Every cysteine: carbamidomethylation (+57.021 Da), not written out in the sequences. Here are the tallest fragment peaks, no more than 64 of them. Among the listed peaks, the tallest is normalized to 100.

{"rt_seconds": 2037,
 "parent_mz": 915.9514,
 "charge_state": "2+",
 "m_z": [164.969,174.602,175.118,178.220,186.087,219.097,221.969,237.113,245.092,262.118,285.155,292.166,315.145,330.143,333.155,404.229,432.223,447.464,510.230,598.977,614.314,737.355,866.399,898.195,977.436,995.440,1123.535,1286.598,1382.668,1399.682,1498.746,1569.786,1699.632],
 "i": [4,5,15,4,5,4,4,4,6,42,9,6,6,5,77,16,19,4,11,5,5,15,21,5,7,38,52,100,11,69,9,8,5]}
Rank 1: FNAVIYKEENLYGDR 99%
PTMs: none; Elemental formula: C83H123N21O26; Mass error: -3.6 ppm; Explained intensity: 90%; Protein: GldN (gldN, A5FIT1); Species: Flavobacterium johnsoniae; Measured neutral mass: 1829.888 Da; Stretches of unproven order: F1-N2, N10-L11, Y12-D14
Assignments: y1 175.118; internal-NA 186.087; b2-NH3 245.092; b2 262.118; internal-NAV 285.155; internal-YK 292.166; b3-H2O 315.145; y3-NH3 330.143; b3 333.155; a4 404.229; b4 432.223; y4 510.230; y6 737.355; y7 866.399; y8-H2O 977.436; y8 995.440; y9 1123.535; y10 1286.598; y11 1399.682; y12 1498.746; y13 1569.786

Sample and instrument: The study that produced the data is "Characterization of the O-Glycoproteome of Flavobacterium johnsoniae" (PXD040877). The sample under study is from Flavobacterium johnsoniae UW101. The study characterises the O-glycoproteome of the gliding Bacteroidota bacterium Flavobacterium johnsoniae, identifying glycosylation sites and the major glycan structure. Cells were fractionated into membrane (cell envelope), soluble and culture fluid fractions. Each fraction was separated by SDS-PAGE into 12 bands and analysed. Recorded for this sample: strain: UW101; extract: SDS-PAGE gel bands, trypsin digest. The digestion used trypsin. The mass spectrometer used for acquisition was Orbitrap Fusion Lumos.